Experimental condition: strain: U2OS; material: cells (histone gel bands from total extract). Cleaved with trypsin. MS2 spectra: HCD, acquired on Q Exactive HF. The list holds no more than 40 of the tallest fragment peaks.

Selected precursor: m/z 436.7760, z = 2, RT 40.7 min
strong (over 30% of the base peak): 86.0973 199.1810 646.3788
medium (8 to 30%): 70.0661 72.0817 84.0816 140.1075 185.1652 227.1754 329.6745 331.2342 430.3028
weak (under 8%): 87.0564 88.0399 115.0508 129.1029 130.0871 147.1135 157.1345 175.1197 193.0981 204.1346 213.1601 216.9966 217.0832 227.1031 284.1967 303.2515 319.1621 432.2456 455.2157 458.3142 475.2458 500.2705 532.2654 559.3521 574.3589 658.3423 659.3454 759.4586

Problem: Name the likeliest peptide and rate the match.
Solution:
  LLSEVK(+56.03)K (confidence 0.90)

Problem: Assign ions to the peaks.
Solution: 72.08 [Imm-V], 84.08 [Imm-K-17], 86.10 [Imm-L/I], 129.10 [y1-18], 130.09 [y1-17], 147.11 [y1], 199.18 [a2], 217.08 [internal SE], 227.18 [b2], 284.20 [internal VK(+56.03)], 331.23 [y2], 430.30 [y3], 500.27 [internal SEVK(+56.03)], 559.35 [y4], 646.38 [y5], 759.46 [y6]

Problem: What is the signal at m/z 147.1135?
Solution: The peak at m/z 147.1135 belongs to y1, i.e. the last residue (K), charge 1+.

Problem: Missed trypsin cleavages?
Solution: No missed sites.

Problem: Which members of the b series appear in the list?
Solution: b2.